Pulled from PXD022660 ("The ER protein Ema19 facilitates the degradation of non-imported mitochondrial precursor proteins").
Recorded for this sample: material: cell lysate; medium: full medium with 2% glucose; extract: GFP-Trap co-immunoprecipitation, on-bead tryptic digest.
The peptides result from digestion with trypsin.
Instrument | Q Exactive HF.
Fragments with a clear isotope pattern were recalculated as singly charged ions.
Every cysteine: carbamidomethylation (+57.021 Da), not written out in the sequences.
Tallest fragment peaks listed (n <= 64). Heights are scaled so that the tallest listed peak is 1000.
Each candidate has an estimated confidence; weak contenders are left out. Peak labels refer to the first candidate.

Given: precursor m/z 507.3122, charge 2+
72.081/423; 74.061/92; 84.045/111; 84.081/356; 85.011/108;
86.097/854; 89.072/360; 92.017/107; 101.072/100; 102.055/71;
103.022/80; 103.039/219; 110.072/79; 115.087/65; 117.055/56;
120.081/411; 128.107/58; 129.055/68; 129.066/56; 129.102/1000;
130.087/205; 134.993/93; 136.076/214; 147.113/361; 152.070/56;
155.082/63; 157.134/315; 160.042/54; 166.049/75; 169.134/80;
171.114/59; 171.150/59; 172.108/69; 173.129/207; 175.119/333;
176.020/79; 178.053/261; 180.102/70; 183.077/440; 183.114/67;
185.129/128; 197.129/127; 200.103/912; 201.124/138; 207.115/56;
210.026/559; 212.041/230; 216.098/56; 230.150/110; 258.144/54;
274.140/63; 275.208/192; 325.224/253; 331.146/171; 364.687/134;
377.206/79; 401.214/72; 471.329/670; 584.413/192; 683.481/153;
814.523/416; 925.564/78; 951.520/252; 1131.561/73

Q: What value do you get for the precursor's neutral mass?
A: The value is 1012.610 Da, the product of (m/z − 1.00728) and 2.

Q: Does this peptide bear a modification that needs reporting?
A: Negative.

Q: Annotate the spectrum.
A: y1 at 147.113 | y2 at 275.208 | y4 at 471.329 | y5 at 584.413 | y6 at 683.481 | y7 at 814.523 | b2 at 200.103 | b3 at 331.146 | y1-H2O at 129.102 | y1-NH3 at 130.087 | y8-NH3 at 925.564 | b2-NH3 at 183.077 | a2 at 172.108 | internal PVK at 325.224 | Imm-V at 72.081 | Imm-Q-NH3 at 84.045 | Imm-K-NH3 at 84.081 | Imm-L/I at 86.097 | Imm-Q at 101.072

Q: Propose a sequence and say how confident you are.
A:
1) AQMVIPVKK [0.99]

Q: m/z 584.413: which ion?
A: The peak at m/z 584.413 is assigned to y5, which represents the last 5 residues (IPVKK), charge 1+.

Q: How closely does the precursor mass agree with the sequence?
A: Calculated m/z: 507.3124; error: -0.5 ppm.